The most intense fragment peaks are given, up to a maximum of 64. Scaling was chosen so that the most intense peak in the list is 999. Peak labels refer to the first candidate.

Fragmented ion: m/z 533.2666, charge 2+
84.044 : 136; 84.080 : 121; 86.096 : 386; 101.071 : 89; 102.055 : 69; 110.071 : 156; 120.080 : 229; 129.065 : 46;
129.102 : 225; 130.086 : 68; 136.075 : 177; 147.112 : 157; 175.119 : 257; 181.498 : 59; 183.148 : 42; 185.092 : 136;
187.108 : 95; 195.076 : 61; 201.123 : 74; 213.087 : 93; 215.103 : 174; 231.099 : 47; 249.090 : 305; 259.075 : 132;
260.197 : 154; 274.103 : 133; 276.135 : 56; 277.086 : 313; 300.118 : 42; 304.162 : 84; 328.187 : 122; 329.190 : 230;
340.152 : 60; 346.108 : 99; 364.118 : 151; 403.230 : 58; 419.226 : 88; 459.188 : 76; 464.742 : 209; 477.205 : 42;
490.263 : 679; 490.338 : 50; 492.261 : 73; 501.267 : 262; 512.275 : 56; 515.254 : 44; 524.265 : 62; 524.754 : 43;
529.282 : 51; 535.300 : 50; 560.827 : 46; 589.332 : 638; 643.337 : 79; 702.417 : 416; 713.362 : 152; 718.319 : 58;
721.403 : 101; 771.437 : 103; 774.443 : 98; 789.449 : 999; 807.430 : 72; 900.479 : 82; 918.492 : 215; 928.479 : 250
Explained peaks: 175.119 y1, 304.162 y2, 403.230 y3, 490.263 y4, 589.332 y5, 702.417 y6, 789.449 y7, 918.492 y8, 277.086 b2, 364.118 b3, 477.205 b4, 771.437 y7-H2O, 900.479 y8-H2O, 213.087 b2-CH4SO, 259.075 b2-H2O, 300.118 b3-CH4SO, 346.108 b3-H2O, 459.188 b4-H2O, 512.275 b5-CH4SO, 249.090 a2, 501.267 precursor-CH4SO++, 524.265 precursor-H2O++, 524.754 precursor-NH3++, 187.108 internal VS, 201.123 internal SL, 84.044 imm E-H2O, 86.096 imm L/I, 102.055 imm E
Hits: {"M[Oxidation]ESLVSVER": "99%"}
Bonds covered: 8 of 8
Protein match: UBA/TS-N domain-containing protein (TGME49_232180, S8F601)
Position in protein: 1082-1090
Measured neutral mass: 1064.519 Da
Termini: one end was not made by the enzyme
Residues the ladder does not order: none

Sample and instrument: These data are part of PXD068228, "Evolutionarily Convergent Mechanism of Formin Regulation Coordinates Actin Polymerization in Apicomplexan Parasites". Sample organism: Toxoplasma gondii ME49. The proteins underwent trypsin digestion. MS instrument: Orbitrap Eclipse.